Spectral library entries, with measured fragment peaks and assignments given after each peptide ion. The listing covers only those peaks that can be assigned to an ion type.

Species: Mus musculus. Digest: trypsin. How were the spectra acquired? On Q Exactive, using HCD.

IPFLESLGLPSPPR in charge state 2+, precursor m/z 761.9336
120.081 232 imm. F
183.149 266 a2
211.144 427 b2
217.133 272 int(PF-CO)
245.128 502 int(PF)
358.211 680 b3
369.223 113 y3
487.252 301 int(PFLE)
553.306 999 y5
600.339 78 b5
666.389 110 y6
705.388 295 y13^2
723.410 864 y7
836.489 276 y8
923.529 557 y9
1052.568 713 y10
1165.646 445 y11
1312.732 434 y12
Assignment confidence: confident